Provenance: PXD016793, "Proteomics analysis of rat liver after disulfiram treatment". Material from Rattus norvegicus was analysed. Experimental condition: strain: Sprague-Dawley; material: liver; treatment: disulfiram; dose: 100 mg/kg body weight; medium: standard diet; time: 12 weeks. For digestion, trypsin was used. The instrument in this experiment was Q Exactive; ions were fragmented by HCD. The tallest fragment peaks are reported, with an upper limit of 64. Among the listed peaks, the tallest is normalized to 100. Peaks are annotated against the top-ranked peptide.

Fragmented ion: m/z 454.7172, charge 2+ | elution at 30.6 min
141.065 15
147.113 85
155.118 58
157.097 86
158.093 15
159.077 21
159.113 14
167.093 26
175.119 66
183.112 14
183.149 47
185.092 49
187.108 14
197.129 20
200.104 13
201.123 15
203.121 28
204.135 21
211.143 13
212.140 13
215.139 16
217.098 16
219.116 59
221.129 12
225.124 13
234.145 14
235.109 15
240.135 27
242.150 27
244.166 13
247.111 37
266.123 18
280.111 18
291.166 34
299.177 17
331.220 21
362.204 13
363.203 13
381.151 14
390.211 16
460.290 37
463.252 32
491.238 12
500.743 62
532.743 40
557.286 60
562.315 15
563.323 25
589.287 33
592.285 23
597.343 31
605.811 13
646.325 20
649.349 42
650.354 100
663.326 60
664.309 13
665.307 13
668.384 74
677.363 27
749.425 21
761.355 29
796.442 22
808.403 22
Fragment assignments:
y1 +K: 147.11
y5: 646.33
y6 +D: 761.36
y2-NH3: 201.12
y3-H2O: 363.20
y4-H2O: 557.29
a2: 235.11
ID: FDAH[Carbamidomethyl]YAK
Confidence: very low
Alternative assignments: STQETNTK - very low
Observed mass: 907.420 Da